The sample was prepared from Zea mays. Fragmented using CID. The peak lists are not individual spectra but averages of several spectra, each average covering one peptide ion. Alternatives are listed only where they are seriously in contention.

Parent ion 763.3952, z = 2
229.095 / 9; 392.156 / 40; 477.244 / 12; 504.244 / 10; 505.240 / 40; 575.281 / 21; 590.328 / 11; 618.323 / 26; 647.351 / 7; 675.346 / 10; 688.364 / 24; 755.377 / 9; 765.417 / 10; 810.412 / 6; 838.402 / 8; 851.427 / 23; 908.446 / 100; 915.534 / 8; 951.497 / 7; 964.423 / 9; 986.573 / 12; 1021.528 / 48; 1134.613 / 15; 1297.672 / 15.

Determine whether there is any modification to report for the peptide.
No, nothing to report.

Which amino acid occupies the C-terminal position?
R, arginine.

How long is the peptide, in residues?
Number of residues: 13.

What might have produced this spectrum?
1. PMYLLGYLANQSR (near certain, 99%)

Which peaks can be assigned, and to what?
908.446 -> y8, 1021.528 -> y9, 392.156 -> b3, 505.240 -> b4, 618.323 -> b5, 688.364 -> y6, 851.427 -> y7, 575.281 -> y5, 1134.613 -> y10, 1297.672 -> y11, 477.244 -> a4, 590.328 -> a5, 675.346 -> b6, 504.244 -> y4, 229.095 -> b2, 838.402 -> b7, 647.351 -> a6, 951.497 -> b8, 810.412 -> a7

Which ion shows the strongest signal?
The ion at m/z 908.446 is y8, corresponding to the last 8 residues (GYLANQSR), charge 1+.

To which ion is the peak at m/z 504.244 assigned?
m/z 504.244 = y4; the last 4 residues (NQSR), charge 1+.

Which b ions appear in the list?
b2, b3, b4, b5, b6, b7 and b8.